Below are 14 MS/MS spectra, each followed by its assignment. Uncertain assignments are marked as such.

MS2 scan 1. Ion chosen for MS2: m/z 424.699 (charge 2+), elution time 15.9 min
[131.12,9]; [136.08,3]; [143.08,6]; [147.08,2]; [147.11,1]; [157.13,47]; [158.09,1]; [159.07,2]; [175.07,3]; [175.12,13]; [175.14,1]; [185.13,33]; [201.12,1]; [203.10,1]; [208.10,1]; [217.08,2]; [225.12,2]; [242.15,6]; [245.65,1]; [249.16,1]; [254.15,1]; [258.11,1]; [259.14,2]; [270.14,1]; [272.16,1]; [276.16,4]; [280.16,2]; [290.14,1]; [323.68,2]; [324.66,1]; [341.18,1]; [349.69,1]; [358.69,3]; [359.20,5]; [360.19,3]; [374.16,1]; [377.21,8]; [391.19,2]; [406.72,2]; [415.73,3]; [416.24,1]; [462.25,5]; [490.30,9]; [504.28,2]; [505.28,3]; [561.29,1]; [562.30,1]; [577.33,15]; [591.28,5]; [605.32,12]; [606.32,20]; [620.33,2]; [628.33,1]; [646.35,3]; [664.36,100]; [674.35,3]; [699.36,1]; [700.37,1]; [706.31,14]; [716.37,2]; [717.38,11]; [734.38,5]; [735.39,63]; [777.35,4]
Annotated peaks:
* 175.12 = y1
* 276.16 = y2
* 462.25 = y3
* 591.28 = y4
* 706.31 = y5
* 777.35 = y6
* 143.08 = b2
* 258.11 = b3
* 158.09 = y1-NH3
* 259.14 = y2-NH3
First choice: AADEWTR (strong)
Mods: none

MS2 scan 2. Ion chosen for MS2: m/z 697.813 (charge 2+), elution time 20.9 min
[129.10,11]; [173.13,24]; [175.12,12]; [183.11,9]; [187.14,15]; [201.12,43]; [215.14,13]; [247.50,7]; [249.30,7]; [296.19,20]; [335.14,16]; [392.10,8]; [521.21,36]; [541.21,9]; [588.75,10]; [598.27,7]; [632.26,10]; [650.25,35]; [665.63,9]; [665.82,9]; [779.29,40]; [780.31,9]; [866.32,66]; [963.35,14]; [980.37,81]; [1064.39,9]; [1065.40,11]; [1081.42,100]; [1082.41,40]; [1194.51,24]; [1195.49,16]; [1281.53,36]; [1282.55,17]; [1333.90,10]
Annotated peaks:
* 175.12 = y1
* 335.14 = y2
* 521.21 = y4
* 650.25 = y5
* 779.29 = y6
* 866.32 = y7
* 980.37 = y8
* 1081.42 = y9
* 541.21 = y9^2
* 1194.51 = y10
* 1281.53 = y11
* 201.12 = b2
* 963.35 = y8-NH3
* 1064.39 = y9-NH3
* 588.75 = y10-H2O^2
* 632.26 = y11-H2O^2
* 183.11 = b2-H2O
* 296.19 = b3-H2O
* 173.13 = a2
* 187.14 = internal-LT-CO
* 215.14 = internal-LT
* 1065.40 = y9-NH3 13C
First choice: ISLTNSEEGEC(cam)R (very strong)
Mods: carbamidomethylation on C11

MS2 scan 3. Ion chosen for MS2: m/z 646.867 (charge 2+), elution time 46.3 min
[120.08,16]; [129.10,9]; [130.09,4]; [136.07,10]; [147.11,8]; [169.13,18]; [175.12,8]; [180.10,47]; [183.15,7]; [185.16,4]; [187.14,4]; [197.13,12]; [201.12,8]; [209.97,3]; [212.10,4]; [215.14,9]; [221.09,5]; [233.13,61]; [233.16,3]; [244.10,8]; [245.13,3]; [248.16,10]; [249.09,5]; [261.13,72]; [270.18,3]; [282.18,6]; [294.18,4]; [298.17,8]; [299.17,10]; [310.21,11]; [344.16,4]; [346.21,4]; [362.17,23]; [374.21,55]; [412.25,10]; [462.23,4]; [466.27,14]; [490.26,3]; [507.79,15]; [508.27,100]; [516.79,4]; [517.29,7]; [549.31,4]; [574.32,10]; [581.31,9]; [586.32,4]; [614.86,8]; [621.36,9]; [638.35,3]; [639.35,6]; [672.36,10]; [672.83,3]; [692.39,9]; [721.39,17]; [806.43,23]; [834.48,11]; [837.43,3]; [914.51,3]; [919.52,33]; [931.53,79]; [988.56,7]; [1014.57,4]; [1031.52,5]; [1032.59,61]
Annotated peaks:
* 147.11 = y1
* 248.16 = y2
* 508.27 = y4
* 621.36 = y5
* 692.39 = y6
* 806.43 = y7
* 919.52 = y8
* 261.13 = b2
* 374.21 = b3
* 129.10 = y1-H2O
* 130.09 = y1-NH3
* 490.26 = y4-H2O
* 197.13 = b2-CH4SO
* 310.21 = b3-CH4SO
* 233.13 = a2
* 346.21 = a3
* 638.35 = parent-NH3^2
* 282.18 = internal-AIP
* 299.17 = internal-INA
* 344.16 = internal-PYT-H2O
* 362.17 = internal-PYT
* 412.25 = internal-IINA
* 136.07 = Imm-Y
First choice: M(ox)LIINAIPYTK (very strong)
Mods: oxidation on M1

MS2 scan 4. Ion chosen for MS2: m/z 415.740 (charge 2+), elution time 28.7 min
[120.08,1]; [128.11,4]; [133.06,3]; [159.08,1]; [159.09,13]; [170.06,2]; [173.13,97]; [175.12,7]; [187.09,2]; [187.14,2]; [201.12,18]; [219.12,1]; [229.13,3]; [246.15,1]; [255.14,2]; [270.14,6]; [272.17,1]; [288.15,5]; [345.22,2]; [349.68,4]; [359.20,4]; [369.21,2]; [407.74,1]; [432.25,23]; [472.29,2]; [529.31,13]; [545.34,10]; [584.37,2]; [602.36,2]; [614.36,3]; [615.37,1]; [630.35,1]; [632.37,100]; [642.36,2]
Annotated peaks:
* 175.12 = y1
* 272.17 = y2
* 630.35 = y6
* 201.12 = b2
* 288.15 = b3
* 359.20 = b4
* 472.29 = b5
* 255.14 = y2-NH3
* 270.14 = b3-H2O
* 173.13 = a2
* 159.08 = internal-SA
* 369.21 = internal-ALSP
First choice: LSSALSPR (very strong)
Mods: none

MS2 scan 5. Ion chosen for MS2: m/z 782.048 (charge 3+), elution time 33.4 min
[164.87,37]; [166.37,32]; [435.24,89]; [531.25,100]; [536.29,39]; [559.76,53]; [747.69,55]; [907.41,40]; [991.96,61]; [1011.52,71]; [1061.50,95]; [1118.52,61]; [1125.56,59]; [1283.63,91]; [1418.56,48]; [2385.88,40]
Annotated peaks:
* 435.24 = y3
* 536.29 = y4
* 1061.50 = y9
* 531.25 = y9^2
* 1118.52 = y10
* 559.76 = y10^2
* 1011.52 = b8
* 1125.56 = b9
* 1283.63 = b11
First choice: IWRPEVTENTGPGQDQTPYR (strong)
Mods: none

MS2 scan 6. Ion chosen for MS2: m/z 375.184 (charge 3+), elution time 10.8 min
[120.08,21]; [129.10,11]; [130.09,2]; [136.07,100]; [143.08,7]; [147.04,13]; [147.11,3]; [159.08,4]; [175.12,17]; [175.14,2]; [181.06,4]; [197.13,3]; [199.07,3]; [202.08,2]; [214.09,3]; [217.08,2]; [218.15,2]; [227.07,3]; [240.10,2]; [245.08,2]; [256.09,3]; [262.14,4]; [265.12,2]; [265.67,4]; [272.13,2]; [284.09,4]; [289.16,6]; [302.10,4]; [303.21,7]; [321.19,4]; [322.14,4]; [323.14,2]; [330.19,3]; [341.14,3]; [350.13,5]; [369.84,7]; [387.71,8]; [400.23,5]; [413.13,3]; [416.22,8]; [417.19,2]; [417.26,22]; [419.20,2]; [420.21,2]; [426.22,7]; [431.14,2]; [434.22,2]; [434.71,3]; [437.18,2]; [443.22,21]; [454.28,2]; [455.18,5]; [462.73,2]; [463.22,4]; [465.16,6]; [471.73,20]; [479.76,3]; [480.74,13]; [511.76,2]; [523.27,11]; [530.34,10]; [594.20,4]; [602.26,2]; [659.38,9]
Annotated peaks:
* 147.11 = y1
* 262.14 = y2
* 659.38 = y5
* 330.19 = y5^2
* 387.71 = y6^2
* 416.22 = y7^2
* 480.74 = y8^2
* 350.13 = b3
* 465.16 = b4
* 129.10 = y1-H2O
* 130.09 = y1-NH3
* 321.19 = y5-H2O^2
* 471.73 = y8-H2O^2
* 265.12 = a2
* 322.14 = a3
* 272.13 = internal-DR
* 284.09 = internal-EGD-H2O
* 302.10 = internal-EGD
* 136.07 = Imm-Y
First choice: YEGDRQLDK (very strong)
Mods: none

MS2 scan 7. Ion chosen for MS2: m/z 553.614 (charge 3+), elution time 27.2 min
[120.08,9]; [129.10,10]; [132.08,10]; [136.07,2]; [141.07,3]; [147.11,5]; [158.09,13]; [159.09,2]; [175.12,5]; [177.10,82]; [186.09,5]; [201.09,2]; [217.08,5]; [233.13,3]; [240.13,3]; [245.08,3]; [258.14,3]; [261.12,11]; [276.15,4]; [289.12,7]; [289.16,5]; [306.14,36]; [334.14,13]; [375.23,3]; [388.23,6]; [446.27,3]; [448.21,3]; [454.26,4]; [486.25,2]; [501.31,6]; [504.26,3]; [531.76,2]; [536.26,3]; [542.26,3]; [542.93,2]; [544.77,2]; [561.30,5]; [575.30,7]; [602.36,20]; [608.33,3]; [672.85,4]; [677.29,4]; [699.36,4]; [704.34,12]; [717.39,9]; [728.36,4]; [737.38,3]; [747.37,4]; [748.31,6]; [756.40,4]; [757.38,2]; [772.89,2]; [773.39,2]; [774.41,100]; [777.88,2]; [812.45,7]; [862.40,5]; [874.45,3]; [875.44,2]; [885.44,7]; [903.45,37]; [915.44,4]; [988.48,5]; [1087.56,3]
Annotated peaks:
* 147.11 = y1
* 276.15 = y2
* 375.23 = y3
* 504.26 = y4
* 575.30 = y5
* 704.34 = y6
* 874.45 = y8
* 988.48 = y9
* 1087.56 = y10
* 608.33 = y11^2
* 672.85 = y12^2
* 737.38 = y13^2
* 772.89 = y14^2
* 186.09 = b2
* 129.10 = y1-H2O
* 258.14 = y2-H2O
* 486.25 = y4-H2O
* 728.36 = y13-H2O^2
* 158.09 = a2
* 773.39 = y14^2 13C
First choice: NAEEKVNGLEAEVEK (very strong)
Mods: none

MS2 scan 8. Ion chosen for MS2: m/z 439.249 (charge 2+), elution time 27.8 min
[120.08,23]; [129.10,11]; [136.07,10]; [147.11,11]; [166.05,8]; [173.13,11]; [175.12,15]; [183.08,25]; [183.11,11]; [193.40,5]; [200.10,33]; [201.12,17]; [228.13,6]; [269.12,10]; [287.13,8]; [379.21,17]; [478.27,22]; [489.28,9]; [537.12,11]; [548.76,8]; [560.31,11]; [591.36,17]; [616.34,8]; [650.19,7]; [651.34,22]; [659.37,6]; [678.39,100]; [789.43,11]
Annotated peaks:
* 175.12 = y1
* 379.21 = y3
* 478.27 = y4
* 591.36 = y5
* 678.39 = y6
* 200.10 = b2
* 287.13 = b3
* 789.43 = y7-NH3
* 183.08 = b2-NH3
* 269.12 = b3-H2O
* 173.13 = internal-SI-CO
* 183.11 = internal-SI-H2O
* 201.12 = internal-SI
* 120.08 = Imm-F
First choice: AQSIVFGR (very strong)
Mods: none

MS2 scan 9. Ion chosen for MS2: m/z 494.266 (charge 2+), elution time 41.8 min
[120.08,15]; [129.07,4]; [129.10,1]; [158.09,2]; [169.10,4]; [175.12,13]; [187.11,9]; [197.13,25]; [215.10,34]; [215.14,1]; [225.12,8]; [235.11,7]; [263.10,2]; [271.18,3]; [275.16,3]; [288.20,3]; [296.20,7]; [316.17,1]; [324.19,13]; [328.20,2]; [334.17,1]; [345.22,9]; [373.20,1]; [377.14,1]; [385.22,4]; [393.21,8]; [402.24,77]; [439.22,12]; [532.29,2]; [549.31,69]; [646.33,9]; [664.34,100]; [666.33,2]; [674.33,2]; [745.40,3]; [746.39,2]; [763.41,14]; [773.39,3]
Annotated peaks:
* 175.12 = y1
* 549.31 = y5
* 275.16 = y5^2
* 664.34 = y6
* 763.41 = y7
* 225.12 = b2
* 324.19 = b3
* 439.22 = b4
* 158.09 = y1-NH3
* 532.29 = y5-NH3
* 646.33 = y6-H2O
* 745.40 = y7-H2O
* 373.20 = y7-H2O^2
* 197.13 = a2
* 296.20 = a3
* 129.07 = internal-GA
* 187.11 = internal-VD-CO
* 215.10 = internal-VD
* 120.08 = Imm-F
First choice: (pyro)-QLVDGAVFR (weak) or (pyro)-QVLDGAVFR (very weak)
The order of two neighbouring residues is in doubt.

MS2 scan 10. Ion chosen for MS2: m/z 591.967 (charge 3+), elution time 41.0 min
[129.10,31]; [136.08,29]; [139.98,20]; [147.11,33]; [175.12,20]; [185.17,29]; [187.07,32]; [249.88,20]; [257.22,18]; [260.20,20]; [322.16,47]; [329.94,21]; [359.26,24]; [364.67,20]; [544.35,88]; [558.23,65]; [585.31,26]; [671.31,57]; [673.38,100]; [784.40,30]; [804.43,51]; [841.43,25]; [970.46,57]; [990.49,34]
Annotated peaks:
* 147.11 = y1
* 260.20 = y2
* 359.26 = y3
* 544.35 = y5
* 673.38 = y6
* 804.43 = y7
* 990.49 = y9
* 558.23 = b4
* 671.31 = b5
* 784.40 = b6
* 841.43 = b7
* 970.46 = b8
* 129.10 = y1-H2O
* 187.07 = internal-GE
* 136.08 = Imm-Y
First choice: YQHEILGEMEGQVLK (very strong)
Mods: none

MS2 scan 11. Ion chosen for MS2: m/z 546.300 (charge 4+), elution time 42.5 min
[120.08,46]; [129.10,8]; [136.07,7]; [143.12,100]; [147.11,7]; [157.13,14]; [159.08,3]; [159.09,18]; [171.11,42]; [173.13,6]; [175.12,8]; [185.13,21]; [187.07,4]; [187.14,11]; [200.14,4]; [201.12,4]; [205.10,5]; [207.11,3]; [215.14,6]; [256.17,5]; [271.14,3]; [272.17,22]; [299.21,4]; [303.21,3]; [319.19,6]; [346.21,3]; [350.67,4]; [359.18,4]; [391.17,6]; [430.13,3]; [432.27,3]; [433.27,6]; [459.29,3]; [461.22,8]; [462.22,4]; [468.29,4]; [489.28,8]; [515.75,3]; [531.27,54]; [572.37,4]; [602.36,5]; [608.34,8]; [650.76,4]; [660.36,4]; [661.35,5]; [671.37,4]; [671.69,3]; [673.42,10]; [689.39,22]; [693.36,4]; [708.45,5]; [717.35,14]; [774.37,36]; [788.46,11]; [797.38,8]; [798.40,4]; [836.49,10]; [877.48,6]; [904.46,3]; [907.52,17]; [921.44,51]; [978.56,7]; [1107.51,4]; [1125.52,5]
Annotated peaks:
* 147.11 = y1
* 303.21 = y2
* 489.28 = y4
* 602.36 = y5
* 689.39 = y6
* 788.46 = y7
* 608.34 = y12^2
* 171.11 = b2
* 797.38 = b7
* 129.10 = y1-H2O
* 671.37 = y6-H2O
* 143.12 = a2
* 120.08 = Imm-F
First choice: AVDQVFHGIPSGSVVSLADRK (strong)
Mods: none

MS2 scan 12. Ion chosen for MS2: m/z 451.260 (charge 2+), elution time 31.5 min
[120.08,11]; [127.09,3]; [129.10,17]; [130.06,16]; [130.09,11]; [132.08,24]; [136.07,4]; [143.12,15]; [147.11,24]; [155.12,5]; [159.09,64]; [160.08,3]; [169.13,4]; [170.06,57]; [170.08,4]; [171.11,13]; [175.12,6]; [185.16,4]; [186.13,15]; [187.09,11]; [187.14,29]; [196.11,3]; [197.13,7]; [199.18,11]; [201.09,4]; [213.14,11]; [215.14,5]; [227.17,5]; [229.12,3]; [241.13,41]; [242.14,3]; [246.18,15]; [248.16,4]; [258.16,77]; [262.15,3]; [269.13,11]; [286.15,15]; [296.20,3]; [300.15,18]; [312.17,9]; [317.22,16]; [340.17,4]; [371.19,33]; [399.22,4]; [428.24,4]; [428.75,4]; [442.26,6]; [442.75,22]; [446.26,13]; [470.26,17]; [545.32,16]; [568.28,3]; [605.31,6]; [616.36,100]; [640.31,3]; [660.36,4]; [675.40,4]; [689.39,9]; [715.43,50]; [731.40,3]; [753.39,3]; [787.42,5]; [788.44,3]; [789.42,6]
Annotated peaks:
* 147.11 = y1
* 246.18 = y2
* 317.22 = y3
* 446.26 = y4
* 545.32 = y5
* 616.36 = y6
* 715.43 = y7
* 286.15 = b2
* 129.10 = y1-H2O
* 130.09 = y1-NH3
* 428.24 = y4-H2O
* 258.16 = a2
* 442.75 = parent-NH3^2
* 143.12 = internal-VA-CO
* 171.11 = internal-VA
* 201.09 = internal-EA
* 229.12 = internal-VE
* 300.15 = internal-AVE
* 371.19 = internal-AVEA
* 399.22 = internal-VAVE
* 159.09 = Imm-W
First choice: WVAVEAVK (very strong)
Mods: none

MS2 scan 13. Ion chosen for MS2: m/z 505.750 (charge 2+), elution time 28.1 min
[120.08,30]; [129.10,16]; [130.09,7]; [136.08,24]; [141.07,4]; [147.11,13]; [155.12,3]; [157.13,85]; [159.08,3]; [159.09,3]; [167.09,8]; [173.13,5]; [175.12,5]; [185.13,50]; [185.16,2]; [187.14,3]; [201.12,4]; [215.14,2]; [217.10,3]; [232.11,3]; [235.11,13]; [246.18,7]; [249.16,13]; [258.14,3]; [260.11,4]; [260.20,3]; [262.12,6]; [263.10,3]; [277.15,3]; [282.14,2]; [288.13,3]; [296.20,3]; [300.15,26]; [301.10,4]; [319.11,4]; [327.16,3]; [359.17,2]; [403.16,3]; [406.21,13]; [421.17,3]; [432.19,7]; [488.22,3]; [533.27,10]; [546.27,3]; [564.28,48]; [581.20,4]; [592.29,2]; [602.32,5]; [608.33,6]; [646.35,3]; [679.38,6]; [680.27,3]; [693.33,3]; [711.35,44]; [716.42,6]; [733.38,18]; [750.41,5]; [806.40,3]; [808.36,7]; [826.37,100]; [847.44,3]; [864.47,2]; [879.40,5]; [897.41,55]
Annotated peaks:
* 147.11 = y1
* 246.18 = y2
* 406.21 = y3
* 564.28 = y5
* 711.35 = y6
* 826.37 = y7
* 897.41 = y8
* 185.13 = b2
* 300.15 = b3
* 129.10 = y1-H2O
* 130.09 = y1-NH3
* 546.27 = y5-H2O
* 808.36 = y7-H2O
* 879.40 = y8-H2O
* 282.14 = b3-H2O
* 157.13 = a2
* 141.07 = internal-GT-H2O
* 159.08 = internal-GT
* 232.11 = internal-C(cam)V-CO
* 235.11 = internal-DF-CO
* 260.11 = internal-C(cam)V
* 263.10 = internal-DF
* 301.10 = internal-GTC(cam)-H2O
* 319.11 = internal-GTC(cam)
* 421.17 = internal-DFGT
* 120.08 = Imm-F
First choice: LADFGTC(cam)VK (strong)
Mods: carbamidomethylation on C7

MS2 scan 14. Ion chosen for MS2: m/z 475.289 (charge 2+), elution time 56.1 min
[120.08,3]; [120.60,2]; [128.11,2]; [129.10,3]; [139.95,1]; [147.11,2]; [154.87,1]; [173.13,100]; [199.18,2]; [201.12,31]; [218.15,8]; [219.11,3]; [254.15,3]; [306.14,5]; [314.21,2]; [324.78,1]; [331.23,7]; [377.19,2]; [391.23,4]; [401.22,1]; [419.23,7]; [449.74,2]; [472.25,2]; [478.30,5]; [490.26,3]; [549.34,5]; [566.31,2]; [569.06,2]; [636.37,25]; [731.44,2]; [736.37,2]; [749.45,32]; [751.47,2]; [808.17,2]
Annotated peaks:
* 147.11 = y1
* 218.15 = y2
* 331.23 = y3
* 478.30 = y4
* 549.34 = y5
* 636.37 = y6
* 749.45 = y7
* 201.12 = b2
* 314.21 = b3
* 129.10 = y1-H2O
* 731.44 = y7-H2O
* 173.13 = a2
* 219.11 = internal-AF
* 306.14 = internal-SAF
* 419.23 = internal-LSAF
* 120.08 = Imm-F
First choice: SLLSAFLAK (very strong)
Mods: none

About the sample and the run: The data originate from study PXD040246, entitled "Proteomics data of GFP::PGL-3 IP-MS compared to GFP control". Organism: Caenorhabditis elegans. Experimental condition: material: embryos; treatment: heat stress (26 °C); extract: GFP-Trap immunoprecipitation. Proteins were cut into peptides with trypsin. The instrument in this experiment was Orbitrap Exploris 480; ions were fragmented by HCD.